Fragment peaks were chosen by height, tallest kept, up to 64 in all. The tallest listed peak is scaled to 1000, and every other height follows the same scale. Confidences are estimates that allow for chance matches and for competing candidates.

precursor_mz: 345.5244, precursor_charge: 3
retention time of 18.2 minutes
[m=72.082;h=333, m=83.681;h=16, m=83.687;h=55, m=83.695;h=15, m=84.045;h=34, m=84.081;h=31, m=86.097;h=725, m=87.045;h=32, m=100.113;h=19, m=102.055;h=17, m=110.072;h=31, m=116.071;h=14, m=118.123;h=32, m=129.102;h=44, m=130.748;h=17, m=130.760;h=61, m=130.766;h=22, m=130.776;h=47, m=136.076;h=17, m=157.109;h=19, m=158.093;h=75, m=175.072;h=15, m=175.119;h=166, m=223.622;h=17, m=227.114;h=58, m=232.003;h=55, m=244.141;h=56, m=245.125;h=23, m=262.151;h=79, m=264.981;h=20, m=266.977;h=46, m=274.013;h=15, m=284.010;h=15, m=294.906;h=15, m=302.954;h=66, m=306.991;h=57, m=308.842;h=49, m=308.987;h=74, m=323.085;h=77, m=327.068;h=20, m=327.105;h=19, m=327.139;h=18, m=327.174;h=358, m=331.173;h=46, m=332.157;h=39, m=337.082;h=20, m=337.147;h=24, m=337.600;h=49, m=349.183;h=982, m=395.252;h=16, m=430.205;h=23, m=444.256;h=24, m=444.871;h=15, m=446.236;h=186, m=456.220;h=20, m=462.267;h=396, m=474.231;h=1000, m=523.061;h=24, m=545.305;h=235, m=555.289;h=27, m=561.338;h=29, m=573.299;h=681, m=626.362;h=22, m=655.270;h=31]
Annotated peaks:
ion	m/z
y1 +R	175.119
y2 +S	262.151
y3 +S	349.183
y4 +I	462.267
y5 +V	561.338
b2 +SR	244.141
b4 +TE	474.231
b5 +V	573.299
y1-H2O	157.109
y1-NH3	158.093
y2-NH3	245.125
y3-H2O	331.173
y3-NH3	332.157
y4-H2O	444.256
b2-NH3	227.114
b3-H2O	327.174
b4-H2O	456.220
b5-H2O	555.289
a4	446.236
a5	545.305
int(SS)	175.072
Imm-V	72.082
Imm-E-H2O	84.045
Imm-L/I	86.097
Imm-E	102.055
Match: SRTEVISSR
How sure: very strong, 99%
Other candidates: none
Modified residues: none; Molecular formula: C41H75N15O16; Theoretical neutral mass: 1033.5516 Da; Matched intensity: 82%; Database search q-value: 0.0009; Source protein: Mucin-16 (MUC16, Q8WXI7); Measured neutral mass: 1033.551 Da

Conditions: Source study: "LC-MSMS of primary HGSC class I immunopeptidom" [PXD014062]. Source species: Homo sapiens. Conditions of this sample: material: ovarian tumor tissue; clinical group: high-grade serous ovarian carcinoma; extract: MHC class I immunoprecipitated peptides (W6/32). The workflow contained no protease digestion step. Tandem mass spectra were obtained on Q Exactive HF.